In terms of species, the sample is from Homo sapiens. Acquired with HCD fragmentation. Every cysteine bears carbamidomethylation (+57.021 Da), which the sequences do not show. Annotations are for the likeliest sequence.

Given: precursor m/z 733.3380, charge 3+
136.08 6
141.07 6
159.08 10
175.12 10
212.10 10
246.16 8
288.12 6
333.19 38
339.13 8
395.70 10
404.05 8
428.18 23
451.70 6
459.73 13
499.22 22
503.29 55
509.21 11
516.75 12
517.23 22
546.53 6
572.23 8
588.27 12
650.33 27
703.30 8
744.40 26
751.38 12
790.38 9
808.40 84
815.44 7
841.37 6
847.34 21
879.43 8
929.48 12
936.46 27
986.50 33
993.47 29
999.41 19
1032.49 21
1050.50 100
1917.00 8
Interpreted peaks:
| m/z | ion |
|---|---|
| 141.07 | b2-H2O |
| 159.08 | b2 |
| 175.12 | y1 |
| 212.10 | b3-H2O |
| 246.16 | y2 |
| 288.12 | internal ASE |
| 333.19 | y3 |
| 395.70 | y8-H2O²⁺ |
| 428.18 | b5-H2O |
| 459.73 | y10-H2O²⁺ |
| 499.22 | b6-H2O |
| 503.29 | y5 |
| 516.75 | y12-H2O²⁺ |
| 517.23 | b6 |
| 588.27 | b7 |
| 650.33 | y6 |
| 744.40 | y8-CH4SO |
| 751.38 | y7 |
| 790.38 | y8-H2O |
| 808.40 | y8 |
| 815.44 | y9-CH4SO |
| 847.34 | b10 |
| 879.43 | y9 |
| 929.48 | y11-CH4SO |
| 936.46 | y10 |
| 986.50 | y12-CH4SO |
| 993.47 | y11 |
| 1032.49 | y12-H2O |
| 1050.50 | y12 |
Peptide call: ASASEAADGSSTLGGGAGTM[Oxidation]GLSAR (prob. 99%)
Modified residues: oxidation on M20
Share of listed intensity explained: 88%